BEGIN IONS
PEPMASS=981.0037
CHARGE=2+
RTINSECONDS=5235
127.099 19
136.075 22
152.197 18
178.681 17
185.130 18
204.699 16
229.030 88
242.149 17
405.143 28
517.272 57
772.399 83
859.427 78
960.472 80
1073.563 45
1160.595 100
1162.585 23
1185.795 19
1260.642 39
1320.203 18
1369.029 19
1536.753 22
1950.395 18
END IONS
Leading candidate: LAIQEM(+15.99)VSLTSPSAPASSR (confidence 90%)
Chemical formula: C82H141N23O30S | Mass error: -0.4 ppm | Bonds covered: 7 of 18 | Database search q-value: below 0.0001 | Organism: Homo sapiens
Peak assignments: 185.130 (b2); 242.149 (IQ internal); 405.143 (QEM(+15.99) internal); 517.272 (y5); 772.399 (y8); 859.427 (y9); 960.472 (y10); 1073.563 (y11); 1160.595 (y12)

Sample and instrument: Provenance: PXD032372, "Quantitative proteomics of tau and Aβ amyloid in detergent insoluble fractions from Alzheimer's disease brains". The analysed material came from Homo sapiens. Sample details: material: frontal cortex; clinical group: Alzheimer's disease. Proteins were subjected to digestion with trypsin. The fragmentation method was HCD, and the measurements were made on Orbitrap Eclipse.